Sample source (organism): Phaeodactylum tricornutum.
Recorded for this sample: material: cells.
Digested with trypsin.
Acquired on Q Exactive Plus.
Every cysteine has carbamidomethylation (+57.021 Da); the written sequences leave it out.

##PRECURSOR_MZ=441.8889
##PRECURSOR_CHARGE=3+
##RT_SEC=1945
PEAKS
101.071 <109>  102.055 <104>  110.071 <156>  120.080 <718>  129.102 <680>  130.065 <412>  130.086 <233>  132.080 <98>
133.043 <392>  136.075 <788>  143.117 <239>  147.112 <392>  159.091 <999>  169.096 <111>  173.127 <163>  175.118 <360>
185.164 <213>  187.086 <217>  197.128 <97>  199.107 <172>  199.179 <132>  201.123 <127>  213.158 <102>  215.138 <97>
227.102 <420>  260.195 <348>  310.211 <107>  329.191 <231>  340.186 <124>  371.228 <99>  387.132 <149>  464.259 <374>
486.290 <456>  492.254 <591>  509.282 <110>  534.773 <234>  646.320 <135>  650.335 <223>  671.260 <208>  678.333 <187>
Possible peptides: {"RATYWCPELK": "high"}
Calculated mass: 1322.6441 Da; Error: +0.5 ppm; Bond coverage: 6 of 9; Neutral mass: 1322.645 Da; Order not fixed by the main ion series: R1-T3, P7-E8
Assigned peaks: y1+ at 147.112, y2+ at 260.195, y4+ at 486.290, y5+ at 646.320, b3+ at 329.191, b4+ at 492.254, b5+ at 678.333, y1-H2O+ at 129.102, y1-NH3+ at 130.086, y3-H2O+ at 371.228, a4+ at 464.259, a5+ at 650.335, internal-PE-CO at 199.107, internal-PE at 227.102, internal-PEL at 340.186, internal-CPE at 387.132, Imm-E at 102.055, Imm-C(cam) at 133.043, Imm-Y at 136.075, Imm-W at 159.091